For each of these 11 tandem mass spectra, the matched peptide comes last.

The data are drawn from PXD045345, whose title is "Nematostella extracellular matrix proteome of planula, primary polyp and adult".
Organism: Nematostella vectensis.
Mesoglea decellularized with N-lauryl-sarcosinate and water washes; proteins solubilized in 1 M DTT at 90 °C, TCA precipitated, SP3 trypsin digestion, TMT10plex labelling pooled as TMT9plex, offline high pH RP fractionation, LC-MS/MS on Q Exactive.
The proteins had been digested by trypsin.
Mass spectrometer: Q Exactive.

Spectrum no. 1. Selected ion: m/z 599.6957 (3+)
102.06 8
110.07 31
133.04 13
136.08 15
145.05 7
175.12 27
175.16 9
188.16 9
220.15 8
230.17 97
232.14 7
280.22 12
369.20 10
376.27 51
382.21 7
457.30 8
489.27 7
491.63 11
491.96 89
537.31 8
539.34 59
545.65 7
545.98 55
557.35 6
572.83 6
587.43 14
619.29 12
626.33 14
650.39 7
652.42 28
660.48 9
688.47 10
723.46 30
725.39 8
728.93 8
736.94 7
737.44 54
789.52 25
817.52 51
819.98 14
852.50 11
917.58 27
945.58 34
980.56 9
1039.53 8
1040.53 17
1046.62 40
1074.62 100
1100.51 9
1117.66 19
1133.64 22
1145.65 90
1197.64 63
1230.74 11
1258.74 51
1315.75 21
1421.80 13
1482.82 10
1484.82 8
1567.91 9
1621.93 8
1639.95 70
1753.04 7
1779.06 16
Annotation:
- y1 +K[+229.1629], 376.27
- y2 +Y, 539.34
- y3 +L, 652.42
- y4 +A, 723.46
- y5 +E, 852.50
- y6 +Q, 980.56
- b1 +[+229.1629]-K[+229.1629], 587.43
- b2 +T, 688.47
- b3 +E, 817.52
- b4 +Q, 945.58
- b5 +E, 1074.62
- b6 +A, 1145.65
- b7 +L, 1258.74
- b8 +Y, 1421.80
- a2, 660.48
- a3, 789.52
- a4, 917.58
- a5, 1046.62
- a6, 1117.66
- a7, 1230.74
- imm E, 102.06
- imm Y, 136.08
- cleaved tag, 230.17
Top candidate: [+229.1629]-K[+229.1629]TEQEALYK[+229.1629]
Confidence: 99%
Matched intensity: 52%; Precursor neutral mass: 1796.065 Da; Order not shown by the fragments: none

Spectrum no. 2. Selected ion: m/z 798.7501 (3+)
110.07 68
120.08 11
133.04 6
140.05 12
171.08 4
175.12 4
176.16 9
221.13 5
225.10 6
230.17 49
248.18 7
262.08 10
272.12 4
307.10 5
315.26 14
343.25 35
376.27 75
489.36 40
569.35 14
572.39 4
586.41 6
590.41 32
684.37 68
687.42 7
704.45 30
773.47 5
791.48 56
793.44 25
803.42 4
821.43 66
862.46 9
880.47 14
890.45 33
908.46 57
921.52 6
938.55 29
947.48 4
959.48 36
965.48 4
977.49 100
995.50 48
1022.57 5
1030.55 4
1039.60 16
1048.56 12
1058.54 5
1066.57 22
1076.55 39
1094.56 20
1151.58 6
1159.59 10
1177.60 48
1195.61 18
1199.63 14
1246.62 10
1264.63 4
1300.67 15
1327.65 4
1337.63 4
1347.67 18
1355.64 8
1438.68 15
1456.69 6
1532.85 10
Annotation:
- y1 +K[+229.1629], 376.27
- y2 +L, 489.36
- y3 +T, 590.41
- y4 +N, 704.45
- y5 +S, 791.48
- y6 +F, 938.55
- y7 +T, 1039.60
- y8 +C[+57.0215], 1199.63
- y9 +T, 1300.67
- b1 +[+229.1629]-L, 343.25
- b3 +PE, 569.35
- b4 +D, 684.37
- b5 +H, 821.43
- b6 +S, 908.46
- b7 +S, 995.50
- b8 +V, 1094.56
- b9 +T, 1195.61
- b10 +C[+57.0215], 1355.64
- b11 +T, 1456.69
- y3-H2O, 572.39
- y4-NH3, 687.42
- y5-H2O, 773.47
- y6-NH3, 921.52
- y7-NH3, 1022.57
- b5-H2O, 803.42
- b6-H2O, 890.45
- b7-H2O, 977.49
- b8-H2O, 1076.55
- b9-H2O, 1177.60
- b10-H2O, 1337.63
- b11-H2O, 1438.68
- a1, 315.26
- a5, 793.44
- a6, 880.47
- a8, 1066.57
- a10, 1327.65
- int HS, 225.10
- int TC[+57.0215], 262.08
- imm H, 110.07
- imm F, 120.08
- imm C(cam), 133.04
- cleaved tag, 230.17
Top candidate: [+229.1629]-LPEDHSSVTC[+57.0215]TFSNTLK[+229.1629]
Confidence: 99%
Matched intensity: 86%; Precursor neutral mass: 2393.228 Da; Order not shown by the fragments: P2-E3

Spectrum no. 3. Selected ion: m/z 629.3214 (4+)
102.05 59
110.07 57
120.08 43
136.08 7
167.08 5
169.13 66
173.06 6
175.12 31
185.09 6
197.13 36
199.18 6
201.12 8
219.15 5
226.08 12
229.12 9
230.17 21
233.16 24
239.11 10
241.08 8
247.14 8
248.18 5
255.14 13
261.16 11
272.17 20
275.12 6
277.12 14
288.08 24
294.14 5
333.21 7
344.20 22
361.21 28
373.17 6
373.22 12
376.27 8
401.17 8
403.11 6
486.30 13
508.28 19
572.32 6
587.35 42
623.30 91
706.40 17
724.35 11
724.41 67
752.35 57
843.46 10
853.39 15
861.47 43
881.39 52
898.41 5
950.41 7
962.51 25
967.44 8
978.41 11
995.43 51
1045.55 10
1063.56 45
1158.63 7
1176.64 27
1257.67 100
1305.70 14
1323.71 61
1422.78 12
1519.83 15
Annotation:
- y1 +R, 175.12
- y2 +P, 272.17
- y3 +T, 373.22
- y4 +L, 486.30
- y5 +T, 587.35
- y6 +H, 724.41
- y7 +H, 861.47
- y8 +T, 962.51
- y9 +T, 1063.56
- y10 +L, 1176.64
- y11 +F, 1323.71
- y12 +V, 1422.78
- y13 +P, 1519.83
- b1 +[+229.1629]-M, 361.21
- b2 +F, 508.28
- b3 +D, 623.30
- b4 +E, 752.35
- b5 +E, 881.39
- b6 +N, 995.43
- y2-NH3, 255.14
- y6-H2O, 706.40
- y7-H2O, 843.46
- y9-H2O, 1045.55
- y10-H2O, 1158.63
- y11-H2O, 1305.70
- b6-NH3, 978.41
- a1, 333.21
- a4, 724.35
- a5, 853.39
- a6, 967.44
- int PV-CO, 169.13
- int PV, 197.13
- int VF-CO, 219.15
- int FL-CO, 233.16
- int TH, 239.11
- int VF, 247.14
- int FL, 261.16
- int HH, 275.12
- int PVF, 344.20
- imm E, 102.05
- imm H, 110.07
- imm F, 120.08
- cleaved tag, 230.17
Top candidate: [+229.1629]-MFDEENPVFLTTHHTLTPR
Confidence: 99%
Matched intensity: 82%; Precursor neutral mass: 2513.256 Da; Order not shown by the fragments: none

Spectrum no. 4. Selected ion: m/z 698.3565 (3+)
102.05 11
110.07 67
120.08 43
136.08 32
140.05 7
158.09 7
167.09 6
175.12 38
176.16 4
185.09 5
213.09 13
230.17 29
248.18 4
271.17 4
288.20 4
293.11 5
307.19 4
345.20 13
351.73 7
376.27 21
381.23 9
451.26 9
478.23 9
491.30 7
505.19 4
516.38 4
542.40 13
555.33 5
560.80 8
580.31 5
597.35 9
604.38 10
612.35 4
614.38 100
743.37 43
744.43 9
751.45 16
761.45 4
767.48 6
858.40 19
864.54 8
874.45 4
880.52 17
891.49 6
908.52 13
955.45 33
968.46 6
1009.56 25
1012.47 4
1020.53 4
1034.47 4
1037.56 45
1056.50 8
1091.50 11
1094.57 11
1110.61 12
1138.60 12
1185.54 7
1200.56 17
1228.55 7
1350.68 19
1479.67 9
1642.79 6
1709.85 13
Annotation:
- y1 +R, 175.12
- y2 +L, 288.20
- y3 +Y, 451.26
- y4 +E, 580.31
- y5 +Y, 743.37
- y6 +D, 858.40
- y7 +P, 955.45
- y7²⁺, 478.23
- y8 +T, 1056.50
- y9 +E, 1185.54
- y11 +FF, 1479.67
- b3 +[+229.1629]-RLD, 614.38
- b4 +F, 761.45
- b4²⁺, 381.23
- b5 +F, 908.52
- b6 +E, 1037.56
- b7 +T, 1138.60
- b9 +PD, 1350.68
- b11 +YE, 1642.79
- y1-NH3, 158.09
- y2-NH3, 271.17
- b3-NH3, 597.35
- b4-NH3, 744.43
- b5-NH3, 891.49
- b6-NH3, 1020.53
- b7-H2O²⁺, 560.80
- a5, 880.52
- a6, 1009.56
- a7, 1110.61
- int PD-CO, 185.09
- int PD, 213.09
- int YE, 293.11
- int PDYE, 505.19
- imm E, 102.05
- imm F, 120.08
- imm Y, 136.08
- cleaved tag, 230.17
Top candidate: [+229.1629]-RLDFFETPDYEYLR
Confidence: 99%
Matched intensity: 69%; Precursor neutral mass: 2092.048 Da; Order not shown by the fragments: R1-D3

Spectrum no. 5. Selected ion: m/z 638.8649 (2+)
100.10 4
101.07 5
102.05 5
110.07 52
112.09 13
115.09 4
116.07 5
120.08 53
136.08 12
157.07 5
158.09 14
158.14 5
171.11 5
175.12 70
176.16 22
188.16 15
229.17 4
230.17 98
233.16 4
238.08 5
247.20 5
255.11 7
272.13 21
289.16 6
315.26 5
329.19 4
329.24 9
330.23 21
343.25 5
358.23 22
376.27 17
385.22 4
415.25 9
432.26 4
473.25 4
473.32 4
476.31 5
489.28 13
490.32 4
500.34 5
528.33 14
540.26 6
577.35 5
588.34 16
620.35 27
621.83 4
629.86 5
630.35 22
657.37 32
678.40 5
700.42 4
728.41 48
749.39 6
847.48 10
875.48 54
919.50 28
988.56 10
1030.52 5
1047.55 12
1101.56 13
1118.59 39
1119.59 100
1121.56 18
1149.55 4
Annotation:
- y1 +R, 175.12
- y2 +N, 289.16
- y5 +AFI, 620.35
- y6 +E, 749.39
- y8 +GL, 919.50
- b1 +[+229.1629]-Q, 358.23
- b2 +G, 415.25
- b3 +L, 528.33
- b4 +E, 657.37
- b5 +A, 728.41
- b6 +F, 875.48
- b7 +I, 988.56
- y1-NH3, 158.09
- y2-NH3, 272.13
- y3-NH3, 385.22
- a1, 330.23
- a3, 500.34
- a5, 700.42
- a6, 847.48
- prec-H2O²⁺, 629.86
- prec-NH3²⁺, 630.35
- int GL, 171.11
- imm Q, 101.07
- imm E, 102.05
- imm R-NH3, 112.09
- imm F, 120.08
- cleaved tag, 230.17
Top candidate: [+229.1629]-QGLEAFINR
Confidence: 99%
Matched intensity: 58%; Precursor neutral mass: 1275.715 Da; Order not shown by the fragments: none

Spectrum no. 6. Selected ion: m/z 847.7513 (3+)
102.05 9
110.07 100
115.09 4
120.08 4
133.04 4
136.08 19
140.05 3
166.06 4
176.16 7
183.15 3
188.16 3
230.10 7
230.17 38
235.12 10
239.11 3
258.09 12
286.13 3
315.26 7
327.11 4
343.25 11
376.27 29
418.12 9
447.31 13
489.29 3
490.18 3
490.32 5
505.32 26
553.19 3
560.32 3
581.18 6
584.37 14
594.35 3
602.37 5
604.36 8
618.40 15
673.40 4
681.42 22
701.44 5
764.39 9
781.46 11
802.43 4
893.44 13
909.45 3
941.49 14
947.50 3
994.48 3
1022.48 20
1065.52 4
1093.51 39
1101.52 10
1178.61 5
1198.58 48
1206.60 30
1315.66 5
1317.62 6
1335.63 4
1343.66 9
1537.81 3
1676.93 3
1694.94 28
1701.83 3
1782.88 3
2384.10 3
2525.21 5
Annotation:
- y1 +K[+229.1629], 376.27
- y2 +E, 505.32
- y3 +I, 618.40
- y4 +Y, 781.46
- y5 +C[+57.0215], 941.49
- y6 +C[+57.0215], 1101.52
- y7 +P, 1198.58
- y8 +H, 1335.63
- b1 +[+229.1629]-I, 343.25
- b2 +F, 490.32
- b3 +N, 604.36
- b4 +C[+57.0215], 764.39
- b5 +E, 893.44
- b6 +E, 1022.48
- b7 +A, 1093.51
- b8 +L, 1206.60
- b9 +H, 1343.66
- y8-H2O, 1317.62
- a1, 315.26
- a6, 994.48
- a7, 1065.52
- a8, 1178.61
- a9, 1315.66
- int PC[+57.0215]-CO, 230.10
- int HP, 235.12
- int PC[+57.0215], 258.09
- int PC[+57.0215]C[+57.0215], 418.12
- int PC[+57.0215]C[+57.0215]Y, 581.18
- imm E, 102.05
- imm H, 110.07
- imm F, 120.08
- imm C(cam), 133.04
- imm Y, 136.08
- cleaved tag, 230.17
Top candidate: [+229.1629]-IFNC[+57.0215]EEALHPC[+57.0215]C[+57.0215]YIEK[+229.1629]
Confidence: 99%
Matched intensity: 77%; Precursor neutral mass: 2540.232 Da; Order not shown by the fragments: none

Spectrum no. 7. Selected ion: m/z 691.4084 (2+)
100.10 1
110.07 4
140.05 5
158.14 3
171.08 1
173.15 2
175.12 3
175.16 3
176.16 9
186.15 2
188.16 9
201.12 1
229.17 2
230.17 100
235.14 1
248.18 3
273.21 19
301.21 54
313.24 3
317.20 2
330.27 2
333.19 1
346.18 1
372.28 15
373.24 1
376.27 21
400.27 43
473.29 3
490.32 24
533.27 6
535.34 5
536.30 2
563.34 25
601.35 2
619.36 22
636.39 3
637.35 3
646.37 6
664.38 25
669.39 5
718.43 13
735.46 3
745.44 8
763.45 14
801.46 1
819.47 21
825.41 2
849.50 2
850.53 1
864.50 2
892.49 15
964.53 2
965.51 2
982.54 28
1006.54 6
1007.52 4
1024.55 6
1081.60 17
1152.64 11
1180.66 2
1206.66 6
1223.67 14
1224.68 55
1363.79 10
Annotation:
- y1 +K[+229.1629], 376.27
- y2 +N, 490.32
- y3 +E, 619.36
- y4 +V, 718.43
- y5 +T, 819.47
- y6 +Y, 982.54
- y7 +V, 1081.60
- b1 +[+229.1629]-A, 301.21
- b2 +V, 400.27
- b3 +Y, 563.34
- b4 +T, 664.38
- b5 +V, 763.45
- b6 +E, 892.49
- b7 +N, 1006.54
- y2-NH3, 473.29
- y3-H2O, 601.35
- y5-H2O, 801.46
- y6-H2O, 964.53
- y6-NH3, 965.51
- b4-H2O, 646.37
- b5-H2O, 745.44
- a1, 273.21
- a2, 372.28
- a3, 535.34
- a4, 636.39
- a5, 735.46
- a6, 864.50
- int TV, 201.12
- cleaved tag, 230.17
Top candidate: [+229.1629]-AVYTVENK[+229.1629]
Confidence: 99%
Matched intensity: 73%; Precursor neutral mass: 1380.802 Da; Order not shown by the fragments: none

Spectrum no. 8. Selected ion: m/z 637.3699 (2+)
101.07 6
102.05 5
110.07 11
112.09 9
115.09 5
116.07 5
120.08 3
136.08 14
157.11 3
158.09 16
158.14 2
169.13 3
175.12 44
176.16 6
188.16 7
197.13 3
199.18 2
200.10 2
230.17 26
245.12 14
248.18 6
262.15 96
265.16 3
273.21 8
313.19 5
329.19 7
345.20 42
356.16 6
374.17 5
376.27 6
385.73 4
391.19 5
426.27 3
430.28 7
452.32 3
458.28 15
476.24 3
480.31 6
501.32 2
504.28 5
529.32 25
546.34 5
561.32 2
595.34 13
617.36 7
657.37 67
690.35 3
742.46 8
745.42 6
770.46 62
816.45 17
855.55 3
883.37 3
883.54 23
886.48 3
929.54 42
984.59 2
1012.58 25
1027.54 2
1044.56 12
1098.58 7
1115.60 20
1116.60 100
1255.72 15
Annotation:
- y1 +R, 175.12
- y2 +S, 262.15
- y3 +E, 391.19
- y4 +I, 504.28
- y5 +L, 617.36
- y6 +Q, 745.42
- y7 +A, 816.45
- y8 +L, 929.54
- b1 +[+229.1629]-D, 345.20
- b2 +L, 458.28
- b3 +A, 529.32
- b4 +Q, 657.37
- b5 +L, 770.46
- b6 +I, 883.54
- b7 +E, 1012.58
- y1-H2O, 157.11
- y1-NH3, 158.09
- y2-NH3, 245.12
- y3-NH3, 374.17
- a2, 430.28
- a3, 501.32
- a5, 742.46
- a6, 855.55
- a7, 984.59
- int AQ, 200.10
- int LAQ, 313.19
- int LAQL, 426.27
- imm Q, 101.07
- imm E, 102.05
- imm R-NH3, 112.09
- cleaved tag, 230.17
Top candidate: [+229.1629]-DLAQLIESR
Confidence: 99%
Matched intensity: 67%; Precursor neutral mass: 1272.725 Da; Order not shown by the fragments: none

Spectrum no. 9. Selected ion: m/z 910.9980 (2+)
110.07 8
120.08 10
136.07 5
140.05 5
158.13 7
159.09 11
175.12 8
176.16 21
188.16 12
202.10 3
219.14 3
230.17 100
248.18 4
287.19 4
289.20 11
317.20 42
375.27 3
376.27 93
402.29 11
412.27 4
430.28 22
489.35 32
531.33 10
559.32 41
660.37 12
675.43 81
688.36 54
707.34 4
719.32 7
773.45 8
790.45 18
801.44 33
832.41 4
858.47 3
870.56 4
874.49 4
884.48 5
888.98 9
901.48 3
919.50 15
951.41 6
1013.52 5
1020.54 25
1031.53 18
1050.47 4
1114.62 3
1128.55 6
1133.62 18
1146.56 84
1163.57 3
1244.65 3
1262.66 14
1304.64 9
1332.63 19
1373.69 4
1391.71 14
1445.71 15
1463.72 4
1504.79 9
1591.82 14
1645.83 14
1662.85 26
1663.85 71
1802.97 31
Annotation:
- y1 +K[+229.1629], 376.27
- y2 +L, 489.35
- y3 +W, 675.43
- y4 +D, 790.45
- y5 +E, 919.50
- y6 +T, 1020.54
- y7 +L, 1133.62
- y8 +E, 1262.66
- y9 +E, 1391.71
- y10 +L, 1504.79
- b1 +[+229.1629]-S, 317.20
- b2 +L, 430.28
- b3 +E, 559.32
- b4 +E, 688.36
- b5 +L, 801.44
- b7 +TE, 1031.53
- b8 +D, 1146.56
- b9 +W, 1332.63
- b10 +L, 1445.71
- y5-H2O, 901.48
- y8-H2O, 1244.65
- y9-H2O, 1373.69
- b2-H2O, 412.27
- b6-H2O, 884.48
- b7-H2O, 1013.52
- b8-H2O, 1128.55
- a1, 289.20
- a2, 402.29
- a3, 531.33
- a4, 660.37
- a5, 773.45
- a9, 1304.64
- imm W, 159.09
- cleaved tag, 230.17
Top candidate: [+229.1629]-SLEELTEDWLK[+229.1629]
Confidence: 90%
Matched intensity: 74%; Precursor neutral mass: 1819.981 Da; Order not shown by the fragments: none

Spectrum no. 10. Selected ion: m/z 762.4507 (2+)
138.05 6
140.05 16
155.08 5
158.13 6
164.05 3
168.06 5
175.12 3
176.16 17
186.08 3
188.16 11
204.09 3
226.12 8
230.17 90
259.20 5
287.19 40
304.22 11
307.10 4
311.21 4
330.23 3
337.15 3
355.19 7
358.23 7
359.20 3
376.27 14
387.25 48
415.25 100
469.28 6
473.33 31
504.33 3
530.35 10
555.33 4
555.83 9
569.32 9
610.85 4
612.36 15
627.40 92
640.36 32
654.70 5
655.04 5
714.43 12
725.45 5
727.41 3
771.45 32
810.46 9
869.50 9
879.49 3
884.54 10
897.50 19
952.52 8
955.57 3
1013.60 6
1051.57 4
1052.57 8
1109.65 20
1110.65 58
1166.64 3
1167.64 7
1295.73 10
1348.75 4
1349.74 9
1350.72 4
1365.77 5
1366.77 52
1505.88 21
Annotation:
- y1 +K[+229.1629], 376.27
- y2 +P, 473.33
- y3 +G, 530.35
- y4 +P, 627.40
- y5 +S, 714.43
- y6 +G, 771.45
- y7 +I, 884.54
- y8 +A, 955.57
- y10 +PG, 1109.65
- y10²⁺, 555.33
- b1 +[+229.1629]-G, 287.19
- b2 +Q, 415.25
- b4 +PG, 569.32
- b5 +A, 640.36
- b7 +IG, 810.46
- b8 +S, 897.50
- b10 +PG, 1051.57
- b8-H2O, 879.49
- a1, 259.20
- a2, 387.25
- a5, 612.36
- a8, 869.50
- int PG, 155.08
- int QP, 226.12
- int IGSP, 355.19
- cleaved tag, 230.17
Top candidate: [+229.1629]-GQPGAIGSPGPK[+229.1629]
Confidence: 99%
Matched intensity: 65%; Precursor neutral mass: 1522.887 Da; Order not shown by the fragments: P3-G4

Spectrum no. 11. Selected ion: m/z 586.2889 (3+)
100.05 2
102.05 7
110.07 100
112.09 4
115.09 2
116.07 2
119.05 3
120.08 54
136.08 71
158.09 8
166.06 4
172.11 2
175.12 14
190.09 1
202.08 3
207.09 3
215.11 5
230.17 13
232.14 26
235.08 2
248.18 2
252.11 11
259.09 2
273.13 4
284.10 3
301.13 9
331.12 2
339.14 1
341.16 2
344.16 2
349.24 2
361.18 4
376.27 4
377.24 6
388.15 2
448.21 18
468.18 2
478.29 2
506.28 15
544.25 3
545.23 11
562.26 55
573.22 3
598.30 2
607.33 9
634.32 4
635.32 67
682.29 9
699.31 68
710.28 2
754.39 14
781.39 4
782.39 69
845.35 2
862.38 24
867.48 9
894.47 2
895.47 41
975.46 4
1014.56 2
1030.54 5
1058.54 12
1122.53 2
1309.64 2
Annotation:
- y1 +R, 175.12
- y2 +G, 232.14
- y3 +E, 361.18
- y4 +S, 448.21
- y5 +N, 562.26
- y6 +H, 699.31
- y7 +Y, 862.38
- y8 +L, 975.46
- y9 +F, 1122.53
- b1 +[+229.1629]-F, 377.24
- b2 +E, 506.28
- b3 +E, 635.32
- b4 +F, 782.39
- b5 +L, 895.47
- b6 +Y, 1058.54
- b7²⁺ +H, 598.30
- b8 +N, 1309.64
- y1-NH3, 158.09
- y2-NH3, 215.11
- y3-NH3, 344.16
- y5-H2O, 544.25
- y5-NH3, 545.23
- y6-NH3, 682.29
- y6-H2O²⁺, 341.16
- y7-NH3, 845.35
- a1, 349.24
- a2, 478.29
- a3, 607.33
- a4, 754.39
- a5, 867.48
- a6, 1030.54
- int NS, 202.08
- int HN, 252.11
- int EE, 259.09
- int YH-CO, 273.13
- int YH, 301.13
- int NSE, 331.12
- int HNS, 339.14
- int NSEG, 388.15
- int HNSE, 468.18
- imm E, 102.05
- imm H, 110.07
- imm R-NH3, 112.09
- imm F, 120.08
- imm Y, 136.08
- cleaved tag, 230.17
Top candidate: [+229.1629]-FEEFLYHNSEGR
Confidence: 99%
Matched intensity: 95%; Precursor neutral mass: 1755.845 Da; Order not shown by the fragments: none